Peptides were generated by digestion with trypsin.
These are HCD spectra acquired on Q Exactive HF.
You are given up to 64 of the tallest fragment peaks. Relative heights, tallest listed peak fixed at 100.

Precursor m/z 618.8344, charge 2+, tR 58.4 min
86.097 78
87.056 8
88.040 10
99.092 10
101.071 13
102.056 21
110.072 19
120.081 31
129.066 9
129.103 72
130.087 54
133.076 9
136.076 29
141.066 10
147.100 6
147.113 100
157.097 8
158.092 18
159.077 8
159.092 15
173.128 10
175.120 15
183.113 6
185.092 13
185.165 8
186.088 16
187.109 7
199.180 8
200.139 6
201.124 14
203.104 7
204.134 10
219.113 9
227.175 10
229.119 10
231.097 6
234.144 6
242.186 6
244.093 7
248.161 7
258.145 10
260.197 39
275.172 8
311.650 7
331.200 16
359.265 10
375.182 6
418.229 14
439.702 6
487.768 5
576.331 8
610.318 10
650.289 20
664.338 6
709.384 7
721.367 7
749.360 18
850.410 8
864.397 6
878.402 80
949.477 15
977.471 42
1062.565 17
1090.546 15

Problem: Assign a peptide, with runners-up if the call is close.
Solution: SRENYVEVLK (firm, 98%)

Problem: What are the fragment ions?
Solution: 147.113 -> y1; 260.197 -> y2; 359.265 -> y3; 650.289 -> b5; 749.360 -> b6; 375.182 -> b6^2; 878.402 -> b7; 439.702 -> b7^2; 977.471 -> b8; 1090.546 -> b9; 129.103 -> y1-18; 130.087 -> y1-17; 242.186 -> y2-18; 721.367 -> a6; 850.410 -> a7; 949.477 -> a8; 610.318 -> precursor-17^2; 201.124 -> int. VE-28; 229.119 -> int. VE; 244.093 -> int. EN; 86.097 -> immonium L/I; 87.056 -> immonium N; 102.056 -> immonium E; 136.076 -> immonium Y

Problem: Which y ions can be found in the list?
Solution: y1, y2 and y3.

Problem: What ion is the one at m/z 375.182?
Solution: m/z 375.182 is assigned as b6^2, that is, the first 6 residues (SRENYV), charge 2+.

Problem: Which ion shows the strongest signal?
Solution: m/z 147.113 is due to y1, that is, the last residue (K), charge 1+.